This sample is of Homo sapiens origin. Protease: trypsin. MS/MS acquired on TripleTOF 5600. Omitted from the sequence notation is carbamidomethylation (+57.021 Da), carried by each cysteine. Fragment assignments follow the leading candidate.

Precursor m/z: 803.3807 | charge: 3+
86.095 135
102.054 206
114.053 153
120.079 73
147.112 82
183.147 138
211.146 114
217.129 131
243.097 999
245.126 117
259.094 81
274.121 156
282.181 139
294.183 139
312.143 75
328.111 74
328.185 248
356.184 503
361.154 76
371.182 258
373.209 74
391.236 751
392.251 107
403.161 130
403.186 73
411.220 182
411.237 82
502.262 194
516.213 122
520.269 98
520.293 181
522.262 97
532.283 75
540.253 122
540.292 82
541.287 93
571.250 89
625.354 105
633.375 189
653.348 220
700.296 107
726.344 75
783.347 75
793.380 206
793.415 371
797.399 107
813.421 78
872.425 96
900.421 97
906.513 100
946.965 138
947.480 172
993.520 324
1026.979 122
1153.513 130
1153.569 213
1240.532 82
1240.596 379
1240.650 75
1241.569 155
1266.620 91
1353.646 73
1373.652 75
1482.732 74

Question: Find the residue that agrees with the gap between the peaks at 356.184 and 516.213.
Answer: Between the peaks lies a gap of 160.029, matching cysteine (C) with carbamidomethylation, for which the residue mass is 160.031.

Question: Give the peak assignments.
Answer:
m/z 86.095: immonium L/I
m/z 102.054: immonium E
m/z 114.053: b(1)
m/z 120.079: immonium F
m/z 147.112: y(1)
m/z 211.146: int PL
m/z 243.097: b(2)
m/z 259.094: int EE
m/z 274.121: int LC
m/z 282.181: int PLA
m/z 294.183: y(2)
m/z 328.185: a(3)
m/z 356.184: b(3)
m/z 361.154: int LSC
m/z 391.236: y(3)
m/z 502.262: y(4)-H2O
m/z 516.213: b(4)
m/z 520.269: y(4)
m/z 653.348: int PLAEEL
m/z 726.344: b(6)
m/z 793.380: y(6)
m/z 797.399: b(7)
m/z 946.965: y(16)^2+
m/z 993.520: y(8)
m/z 1026.979: y(17)^2+
m/z 1353.646: y(11)

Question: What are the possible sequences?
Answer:
1) [Acetyl]-AELCPLAEELSCSICLEPFK (confidence 99%)

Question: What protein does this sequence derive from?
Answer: E3 ubiquitin/ISG15 ligase TRIM25 (TRIM25, Q14258), residues 2 to 21.

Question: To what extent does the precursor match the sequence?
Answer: Theory gives m/z 803.3776; the error is then +3.9 ppm.

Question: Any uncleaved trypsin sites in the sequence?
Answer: No site was missed.